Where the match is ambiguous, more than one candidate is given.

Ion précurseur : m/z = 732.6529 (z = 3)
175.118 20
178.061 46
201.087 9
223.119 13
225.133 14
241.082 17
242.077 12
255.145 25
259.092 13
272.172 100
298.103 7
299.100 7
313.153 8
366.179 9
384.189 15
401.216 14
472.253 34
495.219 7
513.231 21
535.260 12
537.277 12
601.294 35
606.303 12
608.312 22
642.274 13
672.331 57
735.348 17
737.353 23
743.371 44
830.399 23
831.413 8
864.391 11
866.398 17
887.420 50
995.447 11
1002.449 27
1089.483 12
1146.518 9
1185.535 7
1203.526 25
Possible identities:
1. (+28.03)-GHPSAGAEEEGGSDGSAAEAEPR	0.90
Precursor mass error: +0.3 ppm | Explained intensity: 75% | From protein: Eukaryotic translation initiation factor 3 subunit B (Eif3b, Q8JZQ9) | Order not fixed by the main ion series: G1-H2, P3-G6
Peak annotations: 175.12 = y1+ | 201.09 = AE internal | 223.12 = b2+ | 241.08 = EE-H2O internal | 255.15 = y2-NH3+ | 259.09 = EE internal | 272.17 = y2+ | 313.15 = PSAG internal | 384.19 = y3-NH3+ | 401.22 = y3+ | 472.25 = y4+ | 513.23 = PSAGAE internal | 535.26 = b6+ | 601.29 = y5+ | 606.30 = b7+ | 672.33 = y6+ | 735.35 = b8+ | 743.37 = y7+ | 830.40 = y8+ | 864.39 = b9+ | 887.42 = y9+ | 1002.45 = y10+ | 1089.48 = y11+ | 1146.52 = y12+ | 1185.54 = y13-H2O+ | 1203.53 = y13+

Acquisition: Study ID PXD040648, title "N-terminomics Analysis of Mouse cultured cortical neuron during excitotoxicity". Sample: Mus musculus. Experimental condition: strain: C57BL/6; material: primary cortical neurons (embryonic, 7 days in vitro); medium: neurobasal medium with B27; extract: N-terminal peptide enrichment (TAILS); fraction: fraction 1. Proteins were proteolysed with trypsin. Setup: LTQ Orbitrap, HCD.